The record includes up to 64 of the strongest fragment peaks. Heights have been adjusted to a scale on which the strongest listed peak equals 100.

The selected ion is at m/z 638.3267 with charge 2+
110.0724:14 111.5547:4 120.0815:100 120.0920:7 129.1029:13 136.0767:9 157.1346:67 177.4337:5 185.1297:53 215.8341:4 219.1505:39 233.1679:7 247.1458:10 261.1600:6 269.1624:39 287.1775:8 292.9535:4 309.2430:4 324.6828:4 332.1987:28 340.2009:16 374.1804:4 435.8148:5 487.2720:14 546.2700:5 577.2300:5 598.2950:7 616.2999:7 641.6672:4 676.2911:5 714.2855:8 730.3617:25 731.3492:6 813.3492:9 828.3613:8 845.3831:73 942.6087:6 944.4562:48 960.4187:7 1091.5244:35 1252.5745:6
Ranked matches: {"ALFVDNEFAHL": "very strong"}
Formula: C60H86N14O17
Calculated mass: 1274.6295 Da
Precursor error: +7.3 ppm
Bond coverage: 7 of 10
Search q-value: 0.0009
Termini: one end was not made by the enzyme
Order not shown by the fragments: A1-L2, N6-E7, H10-L11
Assigned peaks:
110.07 imm. H
120.08 imm. F
157.13 a2
185.13 b2
219.15 internal-FV-CO
233.17 internal-LF-CO
247.15 internal-FV
261.16 internal-LF
269.16 y2
332.20 b3
340.20 y3
487.27 y4
546.27 y9++
598.30 y5-H2O
730.36 y6
828.36 y7-NH3
845.38 y7
944.46 y8
1091.52 y9

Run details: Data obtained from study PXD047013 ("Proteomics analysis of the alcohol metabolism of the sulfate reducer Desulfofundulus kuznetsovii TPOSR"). Organism(s): Desulfofundulus sp. TPOSR. Experimental condition: strain: TPOSR (DSM 110707); genome: GCF_011393055.1; material: cells; treatment: methanol (20 mM) as electron donor; time: mid-exponential phase. For digestion, trypsin was used. Data were collected with HCD fragmentation on Orbitrap Exploris 480.